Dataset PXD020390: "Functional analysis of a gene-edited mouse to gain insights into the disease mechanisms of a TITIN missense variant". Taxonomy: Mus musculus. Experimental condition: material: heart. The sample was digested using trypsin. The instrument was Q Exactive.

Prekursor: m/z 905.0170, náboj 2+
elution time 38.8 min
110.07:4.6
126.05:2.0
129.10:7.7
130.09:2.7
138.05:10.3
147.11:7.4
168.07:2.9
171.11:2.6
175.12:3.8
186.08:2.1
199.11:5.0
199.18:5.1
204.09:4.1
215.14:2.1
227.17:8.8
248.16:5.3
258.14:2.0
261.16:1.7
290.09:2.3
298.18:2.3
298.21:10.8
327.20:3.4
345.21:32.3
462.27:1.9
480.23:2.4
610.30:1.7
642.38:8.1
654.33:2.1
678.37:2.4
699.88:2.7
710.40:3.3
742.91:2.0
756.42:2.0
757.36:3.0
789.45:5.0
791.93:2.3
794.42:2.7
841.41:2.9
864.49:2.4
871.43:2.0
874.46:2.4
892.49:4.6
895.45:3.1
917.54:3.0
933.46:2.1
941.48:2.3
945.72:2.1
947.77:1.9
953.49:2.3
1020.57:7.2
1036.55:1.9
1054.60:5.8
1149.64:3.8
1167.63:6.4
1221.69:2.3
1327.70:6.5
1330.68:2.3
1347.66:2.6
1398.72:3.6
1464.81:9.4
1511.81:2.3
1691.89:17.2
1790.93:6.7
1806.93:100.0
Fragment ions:
147.11 y1
248.16 y2
345.21 y3
642.38 y6
789.45 y7
917.54 y8
1054.60 y9
1398.72 y12
699.88 y12(2+)
1511.81 y13
756.42 y13(2+)
791.93 y14(2+)
227.17 b2
298.21 b3
892.49 b8
1020.57 b9
1167.63 b10
1464.81 b13
129.10 y1-H2O
130.09 y1-NH3
327.20 y3-H2O
874.46 b8-H2O
1149.64 b10-H2O
199.18 a2
864.49 a8
110.07 Imm-H
Best hit: LLALSQEHKFPTVPTK - 0.99
Modifications: none
Theoretical neutral mass: 1808.0196 Da
Share of listed intensity explained: 42%
Cleavages seen: 10 of 15
Precursor neutral mass: 1808.019 Da
Residues whose order the peaks leave open: S5-E7, P11-V13